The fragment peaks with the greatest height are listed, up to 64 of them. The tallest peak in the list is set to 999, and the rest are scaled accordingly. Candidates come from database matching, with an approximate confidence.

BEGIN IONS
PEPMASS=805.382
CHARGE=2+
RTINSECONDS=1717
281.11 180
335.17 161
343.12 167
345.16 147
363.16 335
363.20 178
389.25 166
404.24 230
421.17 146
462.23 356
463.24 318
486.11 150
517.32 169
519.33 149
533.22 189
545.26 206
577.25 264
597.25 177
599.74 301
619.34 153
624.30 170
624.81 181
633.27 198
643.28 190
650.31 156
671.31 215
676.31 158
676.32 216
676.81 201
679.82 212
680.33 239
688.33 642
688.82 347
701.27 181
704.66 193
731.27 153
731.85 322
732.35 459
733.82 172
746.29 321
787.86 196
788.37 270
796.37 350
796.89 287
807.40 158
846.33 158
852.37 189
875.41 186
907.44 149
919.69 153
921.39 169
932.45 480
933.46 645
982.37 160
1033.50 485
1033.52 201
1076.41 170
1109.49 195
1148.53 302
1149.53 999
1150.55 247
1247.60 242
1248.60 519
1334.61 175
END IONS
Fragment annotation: 404.24 y3 +KEK, 517.32 y4 +L, 932.45 y8, 1033.50 y9 +T, 1148.53 y10 +D, 1247.60 y11 +V, 624.30 y11 2+, 688.33 y12 2+ +Q, 731.85 y13 2+ +S, 363.16 b3 +FSQ, 462.23 b4 +V, 577.25 b5 +D, 1334.61 b12, 679.82 y12-NH3 2+, 1076.41 b10-NH3, 335.17 a3, 796.37 p-H2O 2+, 624.81 y11 2+ iso1, 732.35 y13 2+ iso1
Interpretation: FSQVDTGNEDLKEK
Match probability: 0.99
Modifications: none
Formula: C68H108N18O27
Explained intensity: 35%
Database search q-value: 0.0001

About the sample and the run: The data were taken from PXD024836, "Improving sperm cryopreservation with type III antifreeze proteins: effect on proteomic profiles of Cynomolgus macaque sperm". The sample: organism: Macaca fascicularis; material: sperm. The digest was prepared with trypsin. Spectra from timsTOF Pro.